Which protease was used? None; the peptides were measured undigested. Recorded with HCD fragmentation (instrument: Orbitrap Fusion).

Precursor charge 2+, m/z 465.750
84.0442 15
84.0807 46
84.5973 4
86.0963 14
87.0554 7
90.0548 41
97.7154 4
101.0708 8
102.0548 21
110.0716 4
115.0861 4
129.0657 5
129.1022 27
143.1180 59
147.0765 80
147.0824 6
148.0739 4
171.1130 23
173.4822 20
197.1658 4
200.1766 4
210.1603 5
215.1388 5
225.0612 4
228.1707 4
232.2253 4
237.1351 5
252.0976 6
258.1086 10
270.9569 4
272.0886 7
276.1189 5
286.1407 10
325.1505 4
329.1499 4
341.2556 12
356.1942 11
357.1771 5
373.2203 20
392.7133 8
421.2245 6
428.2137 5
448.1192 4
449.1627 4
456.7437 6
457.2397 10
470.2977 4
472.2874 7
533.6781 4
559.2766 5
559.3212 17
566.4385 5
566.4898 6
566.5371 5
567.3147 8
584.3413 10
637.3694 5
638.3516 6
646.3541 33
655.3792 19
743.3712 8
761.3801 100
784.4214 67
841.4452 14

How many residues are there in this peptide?
A total of 9 residues.

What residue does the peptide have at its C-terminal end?
Alanine [A].

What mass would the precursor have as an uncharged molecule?
It is 929.485 Da, since (m/z − 1.00728) × 2 gives that value.

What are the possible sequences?
KVLENAEGA 0.99

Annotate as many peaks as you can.
90.05 y1, 147.08 y2, 276.12 y3, 228.17 b2, 341.26 b3, 470.30 b4, 584.34 b5, 655.38 b6, 784.42 b7, 392.71 b7^2, 841.45 b8, 421.22 b8^2, 129.07 y2-H2O, 258.11 y3-H2O, 329.15 y4-H2O, 210.16 b2-H2O, 567.31 b5-NH3, 637.37 b6-H2O, 638.35 b6-NH3, 200.18 a2, 456.74 prec-H2O^2, 457.24 prec-NH3^2, 357.18 int(LEN), 428.21 int(LENA), 84.04 imm E-H2O, 84.08 imm K-NH3, 86.10 imm L/I, 87.06 imm N, 102.05 imm E